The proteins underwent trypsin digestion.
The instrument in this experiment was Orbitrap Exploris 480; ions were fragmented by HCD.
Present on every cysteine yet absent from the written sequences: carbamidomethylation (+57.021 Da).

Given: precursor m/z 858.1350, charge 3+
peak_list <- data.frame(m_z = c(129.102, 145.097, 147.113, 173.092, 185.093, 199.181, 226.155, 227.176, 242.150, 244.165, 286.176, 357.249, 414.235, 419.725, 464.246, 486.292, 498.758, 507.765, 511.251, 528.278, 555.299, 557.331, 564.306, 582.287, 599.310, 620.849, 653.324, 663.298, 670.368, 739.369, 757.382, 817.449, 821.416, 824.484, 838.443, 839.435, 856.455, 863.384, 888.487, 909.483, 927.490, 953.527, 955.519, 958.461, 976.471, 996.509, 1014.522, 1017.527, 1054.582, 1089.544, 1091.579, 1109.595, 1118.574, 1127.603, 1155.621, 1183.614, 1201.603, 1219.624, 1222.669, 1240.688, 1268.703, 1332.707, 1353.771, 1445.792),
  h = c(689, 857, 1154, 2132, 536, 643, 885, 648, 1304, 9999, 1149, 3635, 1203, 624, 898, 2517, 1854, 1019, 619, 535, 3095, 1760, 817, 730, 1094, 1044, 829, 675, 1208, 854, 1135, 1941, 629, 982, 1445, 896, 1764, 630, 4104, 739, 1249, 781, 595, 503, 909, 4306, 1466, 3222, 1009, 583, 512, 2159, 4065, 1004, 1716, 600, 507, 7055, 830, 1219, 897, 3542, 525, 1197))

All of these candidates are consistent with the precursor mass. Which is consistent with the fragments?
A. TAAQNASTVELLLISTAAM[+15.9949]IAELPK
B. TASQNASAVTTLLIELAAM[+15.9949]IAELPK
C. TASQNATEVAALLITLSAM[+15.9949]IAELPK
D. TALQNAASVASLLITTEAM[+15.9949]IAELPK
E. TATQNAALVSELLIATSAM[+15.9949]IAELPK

TALQNAASVASLLITTEAM[+15.9949]IAELPK, candidate D.

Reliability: 99%
Fragment matches: 147.113 y1+, 244.165 y2+, 357.249 y3+, 486.292 y4+, 557.331 y5+, 817.449 y7+, 888.487 y8+, 1017.527 y9+, 1118.574 y10+, 1219.624 y11+, 1332.707 y12+, 1445.792 y13+, 173.092 b2+, 286.176 b3+, 414.235 b4+, 528.278 b5+, 599.310 b6+, 757.382 b8+, 856.455 b9+, 927.490 b10+, 1014.522 b11+, 1127.603 b12+, 1240.688 b13+, 1353.771 b14+, 129.102 y1-H2O+, 226.155 y2-H2O+, 824.484 y8-CH4SO+, 953.527 y9-CH4SO+, 1054.582 y10-CH4SO+, 1155.621 y11-CH4SO+, 1201.603 y11-H2O+, 1268.703 y12-CH4SO+, 511.251 b5-NH3+, 582.287 b6-NH3+, 653.324 b7-NH3+, 739.369 b8-H2O+, 838.443 b9-H2O+, 909.483 b10-H2O+, 996.509 b11-H2O+, 1109.595 b12-H2O+, 1222.669 b13-H2O+, 145.097 a2+, 199.181 internal-LL-CO, 227.176 internal-LL, 242.150 internal-LQ